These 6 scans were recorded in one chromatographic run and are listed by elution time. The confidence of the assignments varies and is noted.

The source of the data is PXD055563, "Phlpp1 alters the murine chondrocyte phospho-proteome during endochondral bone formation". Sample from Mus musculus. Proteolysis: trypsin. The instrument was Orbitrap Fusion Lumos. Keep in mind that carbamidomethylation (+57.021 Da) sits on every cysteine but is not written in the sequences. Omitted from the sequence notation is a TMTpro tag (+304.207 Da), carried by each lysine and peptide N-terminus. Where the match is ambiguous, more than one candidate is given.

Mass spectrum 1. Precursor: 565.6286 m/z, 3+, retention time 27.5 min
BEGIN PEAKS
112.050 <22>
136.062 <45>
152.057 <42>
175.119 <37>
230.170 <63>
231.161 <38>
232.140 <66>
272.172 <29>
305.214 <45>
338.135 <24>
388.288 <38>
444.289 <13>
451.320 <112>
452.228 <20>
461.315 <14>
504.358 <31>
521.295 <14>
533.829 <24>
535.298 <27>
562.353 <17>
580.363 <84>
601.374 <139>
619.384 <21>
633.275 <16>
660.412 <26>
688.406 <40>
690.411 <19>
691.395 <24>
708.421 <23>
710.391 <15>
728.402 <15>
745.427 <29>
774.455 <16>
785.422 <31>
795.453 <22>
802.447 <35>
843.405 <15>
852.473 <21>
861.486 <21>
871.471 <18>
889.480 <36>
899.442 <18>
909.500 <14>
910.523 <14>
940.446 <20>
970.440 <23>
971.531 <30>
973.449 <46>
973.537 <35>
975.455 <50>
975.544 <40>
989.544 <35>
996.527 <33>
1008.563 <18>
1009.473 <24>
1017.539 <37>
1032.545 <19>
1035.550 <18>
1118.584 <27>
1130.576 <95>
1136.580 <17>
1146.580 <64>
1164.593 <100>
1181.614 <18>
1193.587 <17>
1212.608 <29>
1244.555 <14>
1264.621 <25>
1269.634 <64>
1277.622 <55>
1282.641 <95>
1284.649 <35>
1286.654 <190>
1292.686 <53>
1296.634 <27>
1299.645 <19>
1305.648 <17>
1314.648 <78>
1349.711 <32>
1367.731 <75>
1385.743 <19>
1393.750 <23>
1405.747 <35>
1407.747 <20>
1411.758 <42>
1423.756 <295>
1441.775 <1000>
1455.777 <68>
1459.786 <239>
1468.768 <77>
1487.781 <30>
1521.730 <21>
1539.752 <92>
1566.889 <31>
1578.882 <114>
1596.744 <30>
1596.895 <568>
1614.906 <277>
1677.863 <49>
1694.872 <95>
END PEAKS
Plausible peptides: {"RAS[+79.9663]SGGSQEK": "50%", "RASS[+79.9663]GGSQEK": "35%"}
Same sequence; the site is what is uncertain.
Source protein: Lysine-specific demethylase 9 (Rsbn1, Q80T69)
Taxon: Mus musculus
Peak labels under the best match:
  231.161 b1^2
  305.214 whole tag
  451.320 y1
  461.315 b1
  504.358 a2
  562.353 y2-18
  580.363 y2
  601.374 b3-98
  688.406 b4-98
  690.411 y3-18
  691.395 y3-17
  708.421 y3
  745.427 b5-98
  795.453 y4
  802.447 b6-98
  843.405 b5
  852.473 y5
  889.480 b7-98
  909.500 y6
  970.440 b7-17
  996.527 y7
  1017.539 b8-98
  1136.580 y9-98
  1146.580 b9-98
  1244.555 b9
  1694.872 p

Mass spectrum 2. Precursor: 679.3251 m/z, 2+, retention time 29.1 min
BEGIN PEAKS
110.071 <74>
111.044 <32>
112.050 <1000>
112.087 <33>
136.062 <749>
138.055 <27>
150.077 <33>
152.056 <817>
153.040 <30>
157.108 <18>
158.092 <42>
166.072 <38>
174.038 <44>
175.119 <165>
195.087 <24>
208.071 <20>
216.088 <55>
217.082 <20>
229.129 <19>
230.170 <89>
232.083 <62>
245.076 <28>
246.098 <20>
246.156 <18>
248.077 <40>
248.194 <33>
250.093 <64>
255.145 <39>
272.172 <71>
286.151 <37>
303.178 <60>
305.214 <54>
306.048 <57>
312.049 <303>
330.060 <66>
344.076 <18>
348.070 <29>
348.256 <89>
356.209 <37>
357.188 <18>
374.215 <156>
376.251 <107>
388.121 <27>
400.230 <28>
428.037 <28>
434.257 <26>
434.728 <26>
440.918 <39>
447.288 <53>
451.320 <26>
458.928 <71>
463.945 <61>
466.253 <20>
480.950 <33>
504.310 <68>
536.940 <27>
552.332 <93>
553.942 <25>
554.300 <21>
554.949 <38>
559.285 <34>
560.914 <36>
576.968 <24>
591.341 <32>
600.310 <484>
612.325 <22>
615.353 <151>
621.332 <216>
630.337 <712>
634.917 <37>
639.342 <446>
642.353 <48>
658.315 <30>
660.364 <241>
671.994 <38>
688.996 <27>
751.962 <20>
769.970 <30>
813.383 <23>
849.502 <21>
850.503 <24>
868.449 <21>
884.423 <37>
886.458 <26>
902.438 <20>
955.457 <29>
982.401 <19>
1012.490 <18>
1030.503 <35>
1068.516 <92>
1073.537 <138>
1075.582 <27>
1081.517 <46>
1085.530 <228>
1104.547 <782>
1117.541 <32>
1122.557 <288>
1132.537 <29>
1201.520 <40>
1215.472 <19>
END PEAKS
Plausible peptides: {"AAGSS[+79.9663]PEAGAR": "98%"}
Modified residues: phosphorylation on S5
Bonds covered: 9 of 10
Source protein: Disintegrin and metalloproteinase domain-containing protein 19 (Adam19, O35674)
Taxon: Mus musculus
Peak labels:
  112.087 imm R-17
  157.108 y1-18
  158.092 y1-17
  175.119 y1
  229.129 y2-17
  246.156 y2
  286.151 y3-17
  303.178 y3
  305.214 whole tag
  348.256 a1
  357.188 y4-17
  374.215 y4
  376.251 b1
  447.288 b2
  504.310 b3
  591.341 b4
  600.310 y6
  630.337 p-98^2
  660.364 b5-98
  813.383 y9-98
  884.423 y10-98
  886.458 b7-98
  982.401 y10

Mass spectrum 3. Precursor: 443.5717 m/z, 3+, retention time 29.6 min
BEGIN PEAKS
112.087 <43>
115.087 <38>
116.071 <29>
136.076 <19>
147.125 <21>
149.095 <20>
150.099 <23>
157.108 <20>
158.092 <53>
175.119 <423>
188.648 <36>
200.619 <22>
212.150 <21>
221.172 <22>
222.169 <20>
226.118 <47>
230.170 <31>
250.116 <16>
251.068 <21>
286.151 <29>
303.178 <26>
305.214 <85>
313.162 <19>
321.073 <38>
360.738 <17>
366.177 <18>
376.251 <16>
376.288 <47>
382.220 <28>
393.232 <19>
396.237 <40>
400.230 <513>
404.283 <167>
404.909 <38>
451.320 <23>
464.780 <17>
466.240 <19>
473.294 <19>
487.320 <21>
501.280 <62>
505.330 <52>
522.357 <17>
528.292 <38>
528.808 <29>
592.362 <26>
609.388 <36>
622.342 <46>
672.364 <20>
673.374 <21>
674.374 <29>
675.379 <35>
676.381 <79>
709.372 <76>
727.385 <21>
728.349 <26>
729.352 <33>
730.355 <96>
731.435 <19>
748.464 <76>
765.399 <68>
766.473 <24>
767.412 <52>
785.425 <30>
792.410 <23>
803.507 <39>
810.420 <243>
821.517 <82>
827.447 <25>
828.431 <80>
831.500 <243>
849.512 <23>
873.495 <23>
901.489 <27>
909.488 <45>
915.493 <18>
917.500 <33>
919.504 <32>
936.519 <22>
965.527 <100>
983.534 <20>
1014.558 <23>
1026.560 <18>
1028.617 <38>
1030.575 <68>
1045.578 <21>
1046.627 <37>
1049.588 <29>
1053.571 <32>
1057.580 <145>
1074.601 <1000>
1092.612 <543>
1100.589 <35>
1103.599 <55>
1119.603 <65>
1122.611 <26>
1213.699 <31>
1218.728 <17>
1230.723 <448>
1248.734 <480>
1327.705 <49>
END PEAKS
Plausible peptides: {"VTSRT[+79.9663]PQR": "95%"}
Modified residues: phosphorylation on T5
Bonds covered: 7 of 7
Source protein: Serine/arginine repetitive matrix protein 2 (Srrm2, Q8BTI8)
Taxon: Mus musculus
Peak labels:
  112.087 imm R-17
  157.108 y1-18
  158.092 y1-17
  175.119 y1
  200.619 y3^2
  286.151 y2-17
  303.178 y2
  305.214 whole tag
  376.288 a1
  382.220 y3-18
  400.230 y3
  404.283 b1
  464.780 b6-98^2
  487.320 b2-18
  505.330 b2
  528.808 b7-98^2
  592.362 b3
  731.435 b4-17
  748.464 b4
  827.447 y7-98
  831.500 b5-98

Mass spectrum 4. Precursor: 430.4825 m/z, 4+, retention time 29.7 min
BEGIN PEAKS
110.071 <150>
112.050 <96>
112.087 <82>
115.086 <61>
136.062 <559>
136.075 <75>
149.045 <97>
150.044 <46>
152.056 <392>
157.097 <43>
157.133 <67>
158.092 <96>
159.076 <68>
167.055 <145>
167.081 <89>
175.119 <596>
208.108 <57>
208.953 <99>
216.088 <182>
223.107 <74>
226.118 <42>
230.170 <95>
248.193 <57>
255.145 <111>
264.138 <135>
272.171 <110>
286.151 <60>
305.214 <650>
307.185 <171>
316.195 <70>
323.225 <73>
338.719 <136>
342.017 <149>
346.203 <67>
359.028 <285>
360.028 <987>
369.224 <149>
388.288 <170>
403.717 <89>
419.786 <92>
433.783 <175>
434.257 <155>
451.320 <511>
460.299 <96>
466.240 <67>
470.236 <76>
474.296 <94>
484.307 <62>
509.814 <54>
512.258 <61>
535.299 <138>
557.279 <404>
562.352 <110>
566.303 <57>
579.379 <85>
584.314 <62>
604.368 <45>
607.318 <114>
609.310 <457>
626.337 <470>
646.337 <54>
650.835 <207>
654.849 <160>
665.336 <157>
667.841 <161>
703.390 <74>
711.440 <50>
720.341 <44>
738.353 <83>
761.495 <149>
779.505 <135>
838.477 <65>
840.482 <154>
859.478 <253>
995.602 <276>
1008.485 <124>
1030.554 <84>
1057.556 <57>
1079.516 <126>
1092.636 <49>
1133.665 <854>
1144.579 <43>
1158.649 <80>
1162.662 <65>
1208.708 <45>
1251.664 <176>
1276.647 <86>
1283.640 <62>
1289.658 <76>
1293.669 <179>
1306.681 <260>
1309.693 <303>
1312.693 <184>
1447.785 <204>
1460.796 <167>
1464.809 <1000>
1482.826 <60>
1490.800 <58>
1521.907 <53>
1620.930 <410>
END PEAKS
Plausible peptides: {"EKEPS[+79.9663]RER": "90%"}
Modified residues: phosphorylation on S5
Bonds covered: 4 of 7
Source protein: THO complex subunit 2 (Thoc2, B1AZI6)
Taxon: Mus musculus
Peak labels:
  112.087 imm R-17
  158.092 y1-17
  175.119 y1
  286.151 y2-18
  305.214 whole tag
  433.783 b2^2
  434.257 b1
  626.337 y5-98
  995.602 b3

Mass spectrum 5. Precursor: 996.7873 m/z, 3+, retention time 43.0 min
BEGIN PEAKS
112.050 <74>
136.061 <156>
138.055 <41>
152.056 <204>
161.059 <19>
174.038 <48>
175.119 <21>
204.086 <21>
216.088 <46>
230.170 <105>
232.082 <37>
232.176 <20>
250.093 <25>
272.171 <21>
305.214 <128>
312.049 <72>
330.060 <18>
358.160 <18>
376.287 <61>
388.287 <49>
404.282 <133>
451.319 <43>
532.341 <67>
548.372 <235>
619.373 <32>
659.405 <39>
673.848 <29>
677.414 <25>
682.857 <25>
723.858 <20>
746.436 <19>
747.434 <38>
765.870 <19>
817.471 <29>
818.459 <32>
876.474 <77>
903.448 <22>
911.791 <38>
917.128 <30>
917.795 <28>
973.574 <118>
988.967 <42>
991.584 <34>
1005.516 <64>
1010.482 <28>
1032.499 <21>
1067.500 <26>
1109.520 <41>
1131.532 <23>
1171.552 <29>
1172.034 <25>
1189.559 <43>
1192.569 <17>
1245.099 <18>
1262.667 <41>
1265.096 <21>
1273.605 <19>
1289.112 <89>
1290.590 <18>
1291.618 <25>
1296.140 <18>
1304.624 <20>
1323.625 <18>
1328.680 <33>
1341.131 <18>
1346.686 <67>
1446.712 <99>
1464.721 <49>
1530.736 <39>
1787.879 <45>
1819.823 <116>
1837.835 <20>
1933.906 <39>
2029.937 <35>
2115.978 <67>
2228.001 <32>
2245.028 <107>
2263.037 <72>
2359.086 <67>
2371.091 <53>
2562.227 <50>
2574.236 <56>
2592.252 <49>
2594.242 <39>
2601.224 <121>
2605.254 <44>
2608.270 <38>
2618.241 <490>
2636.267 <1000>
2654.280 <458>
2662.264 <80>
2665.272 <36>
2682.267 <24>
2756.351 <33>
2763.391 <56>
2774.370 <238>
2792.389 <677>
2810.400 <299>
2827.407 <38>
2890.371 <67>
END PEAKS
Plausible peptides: {"VQSQEETRS[+79.9663]DEEDRAS[+79.9663]EPK": "90%", "VQSQEET[+79.9663]RSDEEDRAS[+79.9663]EPK": "10%"}
Same sequence; the site is what is uncertain.
Modified residues: phosphorylation on S9 and phosphorylation on S16
Bonds covered: 10 of 18
Source protein: Zinc finger CCCH domain-containing protein 18 (Zc3h18, Q0P678)
Taxon: Mus musculus
Peak labels under the best match:
  305.214 whole tag
  376.287 a1
  404.282 b1
  451.319 y1
  532.341 b2
  548.372 y2
  619.373 b3
  659.405 y3-18
  673.848 y9-98^2
  677.414 y3
  723.858 b10-98^2
  746.436 y4-98
  747.434 b4
  817.471 y5-98
  876.474 b5
  973.574 y6-98
  1005.516 b6
  1262.667 b8
  1346.686 y9-98
  1446.712 b10-98
  1819.823 b13-98

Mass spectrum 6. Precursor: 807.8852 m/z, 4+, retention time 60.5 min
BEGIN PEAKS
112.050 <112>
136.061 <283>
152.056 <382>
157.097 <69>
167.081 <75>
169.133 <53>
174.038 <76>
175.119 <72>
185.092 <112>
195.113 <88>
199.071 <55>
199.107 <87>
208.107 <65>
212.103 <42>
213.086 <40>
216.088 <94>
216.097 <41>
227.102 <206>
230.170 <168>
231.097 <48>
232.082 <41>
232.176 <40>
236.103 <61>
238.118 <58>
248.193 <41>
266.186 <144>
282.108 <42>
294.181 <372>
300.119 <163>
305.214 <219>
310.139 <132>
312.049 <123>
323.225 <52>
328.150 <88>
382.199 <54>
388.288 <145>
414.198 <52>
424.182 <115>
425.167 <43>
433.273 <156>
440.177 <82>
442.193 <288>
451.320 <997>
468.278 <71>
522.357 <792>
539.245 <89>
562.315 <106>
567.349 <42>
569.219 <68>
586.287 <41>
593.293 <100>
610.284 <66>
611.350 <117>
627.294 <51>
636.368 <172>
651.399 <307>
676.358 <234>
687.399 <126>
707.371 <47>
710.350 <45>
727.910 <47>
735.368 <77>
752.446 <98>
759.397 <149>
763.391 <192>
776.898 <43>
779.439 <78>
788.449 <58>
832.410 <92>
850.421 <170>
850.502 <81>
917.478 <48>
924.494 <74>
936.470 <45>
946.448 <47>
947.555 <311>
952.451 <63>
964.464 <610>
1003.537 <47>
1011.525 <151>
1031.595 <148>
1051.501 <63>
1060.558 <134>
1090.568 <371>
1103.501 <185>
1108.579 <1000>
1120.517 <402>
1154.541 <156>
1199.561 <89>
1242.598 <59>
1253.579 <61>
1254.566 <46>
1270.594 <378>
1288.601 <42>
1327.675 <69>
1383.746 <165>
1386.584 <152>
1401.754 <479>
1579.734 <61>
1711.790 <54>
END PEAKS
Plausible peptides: {"QENSSNSS[+79.9663]PAPETNPPVPSDGTEAK": "95%"}
Modified residues: phosphorylation on S8
Bonds covered: 16 of 24
Source protein: B-cell CLL/lymphoma 7 protein family member A (Bcl7a, Q9CXE2)
Taxon: Mus musculus
Peak labels:
  157.097 internal PS-28
  167.081 internal PS-18
  185.092 internal PS
  195.113 internal PP
  199.107 internal PE-28
  212.103 internal NP
  213.086 internal ET-18
  216.097 internal TN
  227.102 internal PE
  231.097 internal ET
  282.108 internal PSD-18
  294.181 internal PPV
  300.119 internal PSD
  305.214 whole tag
  310.139 internal PET-18
  328.150 internal PET
  433.273 b1
  442.193 internal PETN
  451.320 y1
  522.357 y2
  539.245 internal PETNP
  562.315 b2
  593.293 internal PPVPSD
  610.284 internal PAPETN
  651.399 y3
  676.358 b3
  752.446 y4
  763.391 b4
  832.410 b5-18
  850.421 b5
  924.494 y6
  936.470 a6
  946.448 b6-18
  964.464 b6
  1011.525 y7
  1051.501 b7
  1090.568 y8-18
  1108.579 y8
  1120.517 b8-98
  1288.601 b10-98
  1383.746 y11-18
  1386.584 b10
  1401.754 y11